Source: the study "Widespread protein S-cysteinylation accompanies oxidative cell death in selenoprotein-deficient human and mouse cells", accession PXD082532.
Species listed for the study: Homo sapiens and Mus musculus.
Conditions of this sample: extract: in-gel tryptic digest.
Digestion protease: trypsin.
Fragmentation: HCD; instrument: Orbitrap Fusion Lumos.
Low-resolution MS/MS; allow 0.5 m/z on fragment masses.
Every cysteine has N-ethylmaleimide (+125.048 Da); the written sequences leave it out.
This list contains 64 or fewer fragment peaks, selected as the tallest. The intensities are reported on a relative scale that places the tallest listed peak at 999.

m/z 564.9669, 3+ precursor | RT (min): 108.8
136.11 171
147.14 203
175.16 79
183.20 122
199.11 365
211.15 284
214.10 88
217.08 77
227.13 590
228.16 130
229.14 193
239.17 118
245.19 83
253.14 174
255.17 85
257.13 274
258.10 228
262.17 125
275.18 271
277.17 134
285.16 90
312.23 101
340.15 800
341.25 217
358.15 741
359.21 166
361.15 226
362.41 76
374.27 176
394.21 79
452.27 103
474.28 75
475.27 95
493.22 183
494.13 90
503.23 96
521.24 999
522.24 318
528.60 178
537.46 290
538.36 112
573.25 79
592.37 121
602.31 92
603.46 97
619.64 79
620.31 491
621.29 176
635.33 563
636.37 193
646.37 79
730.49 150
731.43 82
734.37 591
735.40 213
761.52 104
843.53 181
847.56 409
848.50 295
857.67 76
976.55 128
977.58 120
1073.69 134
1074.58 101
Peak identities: b4 or y4 = 521.24, b3-18 = 340.15, b3 = 358.15, y6 = 734.37, y5 = 635.33, b5 = 620.31, y7 = 847.56, y9(2+) = 537.46, b2-18 = 211.15, y2-18 = 257.13, y2 = 275.18, y6 isotope = 735.40, y1 = 147.14, b2 = 229.14, y5 isotope = 636.37, a4 = 493.22, y3 = 374.27, b5 isotope = 621.29, imm(Y) = 136.11, b3 isotope = 359.21, y9 = 1073.69, y8 = 976.55, y9 isotope = 1074.58, b4-18 or y4-18 = 503.23, b5-18 = 602.31
What it could be:
1. (ac)-VSEYVPEIVNFVQK (prob. 0.85)
PTMs: acetylation on the N-terminus
Elemental formula: C79H121N17O24
Matched intensity: 59%
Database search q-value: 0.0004
Stretches of unproven order: V1-S2, Y4-V5, N10-F11